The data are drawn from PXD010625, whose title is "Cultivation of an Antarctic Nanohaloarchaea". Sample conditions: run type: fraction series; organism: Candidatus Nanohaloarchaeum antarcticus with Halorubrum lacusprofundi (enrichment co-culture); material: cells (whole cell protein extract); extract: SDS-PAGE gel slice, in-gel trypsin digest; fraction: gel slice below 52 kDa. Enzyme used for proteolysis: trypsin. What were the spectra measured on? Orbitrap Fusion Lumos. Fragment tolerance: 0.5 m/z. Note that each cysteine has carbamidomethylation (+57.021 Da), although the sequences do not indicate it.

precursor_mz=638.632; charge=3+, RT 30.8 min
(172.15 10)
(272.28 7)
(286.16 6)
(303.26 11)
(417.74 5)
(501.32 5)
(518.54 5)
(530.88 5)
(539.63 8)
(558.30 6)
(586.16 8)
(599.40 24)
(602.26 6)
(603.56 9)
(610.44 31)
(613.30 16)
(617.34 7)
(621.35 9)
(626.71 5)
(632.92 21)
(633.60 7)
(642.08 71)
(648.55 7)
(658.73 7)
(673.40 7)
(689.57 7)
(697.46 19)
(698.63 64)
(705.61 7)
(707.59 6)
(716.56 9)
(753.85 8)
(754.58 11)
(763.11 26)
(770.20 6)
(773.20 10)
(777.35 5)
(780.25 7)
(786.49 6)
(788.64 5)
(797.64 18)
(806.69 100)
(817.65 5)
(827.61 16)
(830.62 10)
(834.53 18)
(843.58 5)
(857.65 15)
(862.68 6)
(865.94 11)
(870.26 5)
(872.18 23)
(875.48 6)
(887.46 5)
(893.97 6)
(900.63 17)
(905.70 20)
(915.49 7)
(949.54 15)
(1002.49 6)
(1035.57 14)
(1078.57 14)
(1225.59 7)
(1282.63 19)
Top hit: NGMSEIGFEDHSPQLPR
Match probability: 99%
Other contenders: nothing close
Chemical formula: C81H124N24O28S; Calculated monoisotopic mass: 1912.8738 Da; Explained intensity: 60%; Cleavages seen: 13 of 16; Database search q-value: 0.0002; Precursor neutral mass: 1912.874 Da; Residues the ladder does not order: P13-L15, P16-R17
Fragment annotation: 806.69 = y14++; 642.08 = y11++; 698.63 = y12++; 610.44 = y5+; 763.11 = y13++; 872.18 = y15++; 1282.63 = y11+; 697.46 = y6+; 834.53 = y7+; 797.64 = y14-H2O++; 900.63 = y16++; 613.30 = y10++; 949.54 = y8+; 1078.57 = y9+; 303.26 = b3+; 172.15 = b2+; 539.63 = y9++; 272.28 = y2+; 1225.59 = y10+; 286.16 = b3-NH3+; 417.74 = y7++; 501.32 = b5-H2O+; 530.88 = y9-H2O++